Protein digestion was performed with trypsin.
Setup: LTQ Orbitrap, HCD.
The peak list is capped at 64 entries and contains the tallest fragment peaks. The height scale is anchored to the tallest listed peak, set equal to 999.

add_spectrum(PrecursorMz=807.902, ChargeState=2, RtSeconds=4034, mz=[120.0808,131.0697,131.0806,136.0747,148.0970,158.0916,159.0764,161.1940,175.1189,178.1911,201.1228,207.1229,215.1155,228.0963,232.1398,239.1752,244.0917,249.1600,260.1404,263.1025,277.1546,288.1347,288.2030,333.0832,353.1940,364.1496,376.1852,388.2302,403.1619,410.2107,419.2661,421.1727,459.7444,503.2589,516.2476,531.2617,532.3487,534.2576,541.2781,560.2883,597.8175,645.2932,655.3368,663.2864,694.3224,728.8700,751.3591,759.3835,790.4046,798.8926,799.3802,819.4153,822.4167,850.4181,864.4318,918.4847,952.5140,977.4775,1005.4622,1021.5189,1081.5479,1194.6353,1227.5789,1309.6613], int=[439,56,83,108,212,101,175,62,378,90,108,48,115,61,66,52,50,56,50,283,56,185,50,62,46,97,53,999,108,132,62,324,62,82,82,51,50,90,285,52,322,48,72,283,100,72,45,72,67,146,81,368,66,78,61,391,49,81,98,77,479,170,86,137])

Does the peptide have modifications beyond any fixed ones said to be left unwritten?
Yes, dimethylation on K8 and carbamidomethylation on C9.

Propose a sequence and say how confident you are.
GTFDIYVK[Dimethyl]C[Carbamidomethyl]DGVGR (90%)

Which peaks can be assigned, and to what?
F immonium = 120.0808, a2+ = 131.0806, Y immonium = 136.0747, y1-NH3+ = 158.0916, b2+ = 159.0764, y1+ = 175.1189, y2-NH3+ = 215.1155, y2+ = 232.1398, IY-CO internal = 249.1600, FD internal = 263.1025, IY internal = 277.1546, b3-H2O+ = 288.1347, TFD internal = 364.1496, FDI internal = 376.1852, y4+ = 388.2302, b4-H2O+ = 403.1619, y7++ = 410.2107, YVK[Dimethyl] internal = 419.2661, b4+ = 421.1727, y8++ = 459.7444, y5+ = 503.2589, b5-H2O+ = 516.2476, VK[Dimethyl]C[Carbamidomethyl]D internal = 531.2617, IYVK[Dimethyl] internal = 532.3487, b5+ = 534.2576, y9++ = 541.2781, y10++ = 597.8175, y11++ = 655.3368, y6+ = 663.2864, y12++ = 728.8700, parent-H2O++ = 798.8926, parent-NH3++ = 799.3802, y7+ = 819.4153, y8+ = 918.4847, b8+ = 952.5140, y9+ = 1081.5479, y10+ = 1194.6353, b10+ = 1227.5789, y11+ = 1309.6613

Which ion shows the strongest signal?
m/z 388.2302 is identified as y4+, representing the last 4 residues (GVGR), charge 1+.

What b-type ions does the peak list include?
b2, b4, b5, b8 and b10.

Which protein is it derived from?
cAMP-dependent protein kinase type II-beta regulatory subunit (Prkar2b, P31324), residues 195 to 208.

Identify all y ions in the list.
y1, y2, y4, y5, y6, y7, y8, y9, y10, y11 and y12.